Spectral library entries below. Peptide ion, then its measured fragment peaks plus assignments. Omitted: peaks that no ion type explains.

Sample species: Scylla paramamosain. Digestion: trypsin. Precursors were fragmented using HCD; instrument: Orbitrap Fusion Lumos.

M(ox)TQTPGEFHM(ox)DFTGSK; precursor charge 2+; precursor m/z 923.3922
1368.5854 (19) y12+
1304.5894 (100) y12-CH4SO+
1207.5326 (25) y11-CH4SO+
1021.4749 (37) y9-CH4SO+
874.4037 (74) y8-CH4SO+
737.3452 (81) y7-CH4SO+
654.3090 (48) y6+
568.2504 (70) internal-PGEFH
539.2805 (42) y5+
460.1848 (20) b4-H2O+
431.1920 (36) internal-PGEF
392.2138 (32) y4+
377.1489 (44) b3+
359.1378 (19) b3-H2O+
331.1609 (18) internal-TQT
313.1502 (43) b3-CH4SO+
291.1662 (58) y3+
284.1240 (69) internal-PGE
249.0902 (75) b2+
234.1447 (29) y2+
221.0949 (34) a2+
185.0919 (53) b2-CH4SO+
147.1126 (31) y1+
130.0859 (22) y1-NH3+
129.1022 (52) y1-H2O+
120.0808 (23) immonium F
110.0713 (83) immonium H
101.0709 (55) immonium Q
Assignment confidence: firm

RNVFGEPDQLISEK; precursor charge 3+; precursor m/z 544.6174
929.4941 (24) y8+
915.4298 (18) b8+
832.4433 (33) y7+
717.4136 (16) y6+
703.3514 (95) b6+
700.3852 (13) y6-NH3+
675.3564 (100) a6+
589.3547 (18) y5+
574.3092 (63) b5+
546.3138 (19) a5+
517.2886 (38) b4+
489.2928 (21) a4+
476.2713 (34) y4+
465.2504 (16) y8++
454.2293 (20) internal-PDQL
370.2197 (41) b3+
363.1874 (57) y3+
357.1771 (13) internal-DQL
342.2251 (27) a3+
341.1455 (50) internal-PDQ
276.1561 (13) y2+
271.1511 (13) b2+
258.1445 (18) y2-H2O+
147.1128 (51) y1+
130.0863 (26) y1-NH3+
129.1023 (73) y1-H2O+
120.0809 (100) immonium F
102.0550 (24) immonium E
101.0710 (13) immonium Q
Assignment confidence: firm